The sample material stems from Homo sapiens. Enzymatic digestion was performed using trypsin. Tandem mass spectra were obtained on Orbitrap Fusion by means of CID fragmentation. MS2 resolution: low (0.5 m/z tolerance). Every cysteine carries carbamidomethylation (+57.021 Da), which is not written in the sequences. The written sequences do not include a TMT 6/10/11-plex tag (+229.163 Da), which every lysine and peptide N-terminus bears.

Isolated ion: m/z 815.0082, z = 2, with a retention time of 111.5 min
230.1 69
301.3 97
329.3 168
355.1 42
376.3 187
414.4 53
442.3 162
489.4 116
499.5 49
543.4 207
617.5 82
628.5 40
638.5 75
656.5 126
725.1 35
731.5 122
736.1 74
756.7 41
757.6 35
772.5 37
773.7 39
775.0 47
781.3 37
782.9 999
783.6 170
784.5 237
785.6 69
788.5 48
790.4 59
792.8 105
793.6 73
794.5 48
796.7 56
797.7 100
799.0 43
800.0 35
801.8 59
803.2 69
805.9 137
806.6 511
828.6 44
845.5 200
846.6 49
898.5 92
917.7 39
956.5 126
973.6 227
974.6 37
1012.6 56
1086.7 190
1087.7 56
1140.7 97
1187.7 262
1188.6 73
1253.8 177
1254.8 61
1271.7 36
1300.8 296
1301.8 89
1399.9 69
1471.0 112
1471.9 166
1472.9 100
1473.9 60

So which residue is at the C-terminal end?
Lysine, i.e. K.

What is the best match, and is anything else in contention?
VLTLQNNQLK
Posterior probability: 99%

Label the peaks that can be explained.
301.3 [a1] | 329.3 [b1] | 376.3 [y1] | 414.4 [a2] | 442.3 [b2] | 489.4 [y2] | 543.4 [b3] | 617.5 [y3] | 628.5 [a4] | 638.5 [b4-H2O] | 656.5 [b4] | 731.5 [y4] | 784.5 [b5] | 785.6 [b5 isotope] | 805.9 [parent-H2O 2+] | 828.6 [y5-NH3] | 845.5 [y5] | 846.6 [y5 isotope] | 898.5 [b6] | 956.5 [y6-NH3] | 973.6 [y6] | 974.6 [y6 isotope] | 1012.6 [b7] | 1086.7 [y7] | 1087.7 [y7 isotope] | 1140.7 [b8] | 1187.7 [y8] | 1188.6 [y8 isotope] | 1253.8 [b9] | 1254.8 [b9 isotope] | 1300.8 [y9] | 1301.8 [y9 isotope]

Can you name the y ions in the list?
y1, y2, y3, y4, y5, y6, y7, y8 and y9.

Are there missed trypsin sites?
Count: 0.